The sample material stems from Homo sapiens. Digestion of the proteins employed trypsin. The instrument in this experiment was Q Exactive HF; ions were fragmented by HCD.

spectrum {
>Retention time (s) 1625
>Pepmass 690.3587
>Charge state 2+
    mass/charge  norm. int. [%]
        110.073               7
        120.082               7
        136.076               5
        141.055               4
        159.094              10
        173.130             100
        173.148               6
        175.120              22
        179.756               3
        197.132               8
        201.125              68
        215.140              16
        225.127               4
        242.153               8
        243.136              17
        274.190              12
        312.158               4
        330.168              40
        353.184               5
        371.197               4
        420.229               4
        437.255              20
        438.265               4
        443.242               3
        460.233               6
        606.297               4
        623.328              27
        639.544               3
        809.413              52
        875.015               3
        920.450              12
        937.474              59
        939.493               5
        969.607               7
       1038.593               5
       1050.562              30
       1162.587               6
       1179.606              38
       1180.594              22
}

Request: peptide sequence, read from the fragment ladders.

The precursor sits at m/z 690.3587 with charge 2+, so the neutral mass is 1378.703 Da.

The y ladder begins at 19.018 (water plus a proton) and is read from the C-terminus:
y1 175.120: +156.102 = R
y2 274.190: +99.070 = V
y3 437.255: +163.065 = Y
y4 623.328: +186.073 = W
y5 809.413: +186.085 = W
y6 937.474: +128.061 = Q
y7 1050.562: +113.088 = L/I
y8 1179.606: +129.044 = E
Spacing between the final y ion and MH+: 200.10 = possibly L/I + S, or T + V

From a start of one proton (1.007), the b ions read from the N-terminal end:
b2 201.125: +200.118 = possibly L/I + S, or T + V
b3 330.168: +129.043 = E

From these steps alone: {200.118}ELQWWYVR. Leu and Ile weigh the same, so both are written L.

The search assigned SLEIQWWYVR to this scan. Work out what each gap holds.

SL accounts for the 200.118 gap (calc. 200.116).
Peptide mass: 1378.703 Da (calculated).

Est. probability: 99%
Peak labels: 136.076 [imm(Y)] | 159.094 [imm(W)] | 173.130 [a2] | 175.120 [y1] | 201.125 [b2] | 215.140 [internal LE-CO] | 225.127 [internal LE-H2O] | 242.153 [internal IQ] | 243.136 [internal LE] | 274.190 [y2] | 312.158 [b3-H2O] | 330.168 [b3] | 353.184 [internal EIQ-H2O] | 371.197 [internal EIQ] | 420.229 [y3-NH3] | 437.255 [y3] | 623.328 [y4] | 809.413 [y5] | 920.450 [y6-NH3] | 937.474 [y6] | 1050.562 [y7] | 1162.587 [y8-NH3] | 1179.606 [y8]